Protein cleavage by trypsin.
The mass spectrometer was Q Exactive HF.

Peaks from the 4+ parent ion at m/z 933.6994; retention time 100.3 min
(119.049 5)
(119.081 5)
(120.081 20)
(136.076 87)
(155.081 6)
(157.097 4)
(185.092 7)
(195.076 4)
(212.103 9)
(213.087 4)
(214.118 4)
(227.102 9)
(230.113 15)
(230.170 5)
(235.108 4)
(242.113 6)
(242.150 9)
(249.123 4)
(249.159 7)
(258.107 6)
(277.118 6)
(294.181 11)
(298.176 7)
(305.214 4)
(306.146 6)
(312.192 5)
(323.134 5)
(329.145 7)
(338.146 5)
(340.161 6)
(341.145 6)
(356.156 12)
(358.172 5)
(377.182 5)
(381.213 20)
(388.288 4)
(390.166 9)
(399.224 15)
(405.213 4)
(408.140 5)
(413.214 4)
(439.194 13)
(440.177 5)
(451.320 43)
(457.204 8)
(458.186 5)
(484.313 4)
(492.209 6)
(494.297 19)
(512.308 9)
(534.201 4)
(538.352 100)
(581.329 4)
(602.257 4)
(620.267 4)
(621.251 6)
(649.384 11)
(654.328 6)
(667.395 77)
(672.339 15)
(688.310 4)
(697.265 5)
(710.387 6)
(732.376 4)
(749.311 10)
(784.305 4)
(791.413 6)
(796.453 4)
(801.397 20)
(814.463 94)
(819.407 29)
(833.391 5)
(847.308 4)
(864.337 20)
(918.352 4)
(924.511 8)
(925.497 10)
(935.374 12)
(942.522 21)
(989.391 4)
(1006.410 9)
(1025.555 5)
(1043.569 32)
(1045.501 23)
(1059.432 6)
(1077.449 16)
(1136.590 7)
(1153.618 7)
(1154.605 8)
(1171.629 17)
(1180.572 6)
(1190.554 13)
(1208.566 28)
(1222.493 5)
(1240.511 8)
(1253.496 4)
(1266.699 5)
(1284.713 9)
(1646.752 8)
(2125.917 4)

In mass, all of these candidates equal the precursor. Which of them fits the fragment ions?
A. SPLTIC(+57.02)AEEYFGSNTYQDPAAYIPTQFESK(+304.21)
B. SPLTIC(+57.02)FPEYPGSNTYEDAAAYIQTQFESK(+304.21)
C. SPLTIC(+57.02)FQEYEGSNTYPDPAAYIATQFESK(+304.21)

B fits best. The matched b and y ions number 11 for A, 16 for B and 12 for C.

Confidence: 99%
Fragment ions: y(1)+ (451.320); y(2)+ (538.352); y(3)+ (667.395); y(4)+ (814.463); y(5)+ (942.522); y(6)+ (1043.569); y(7)+ (1171.629); y(8)+ (1284.713); b(2)+ (185.092); b(3)+ (298.176); b(4)+ (399.224); b(5)+ (512.308); b(6)+ (672.339); b(7)+ (819.407); b(9)+ (1045.501); b(10)+ (1208.566); y(3)-H2O+ (649.384); y(4)-H2O+ (796.453); y(5)-H2O+ (924.511); y(5)-NH3+ (925.497); y(6)-H2O+ (1025.555); y(7)-H2O+ (1153.618); y(7)-NH3+ (1154.605); y(8)-H2O+ (1266.699); b(4)-H2O+ (381.213); b(5)-H2O+ (494.297); b(6)-H2O+ (654.328); b(7)-H2O+ (801.397); b(10)-H2O+ (1190.554); b(15)-H2O+ (1646.752); b(19)-NH3+ (2125.917); a(2)+ (157.097); a(5)+ (484.313); a(7)+ (791.413); a(10)+ (1180.572); internal PG (155.081); internal QT-H2O (212.103); internal AAA (214.118); internal PE (227.102); internal QT (230.113); internal AY (235.108); internal PGS (242.113); internal IQ (242.150); internal FE-CO (249.123); internal DAA (258.107); internal FE (277.118); internal PLT-H2O (294.181); internal AAY (306.146); internal PLT (312.192); internal DAAA (329.145); internal QTQ-H2O (340.161); internal PGSN (356.156); internal QTQ (358.172); internal TQF (377.182); internal PEY (390.166); internal YIQ (405.213); internal YED (408.140); internal PGSNT (457.204); internal QFES (492.209); internal C(+57.02)FPE (534.201); internal PGSNTY (620.267); internal PLTIC(+57.02)F (732.376); immonium F (120.081); immonium Y (136.076); whole tag (305.214)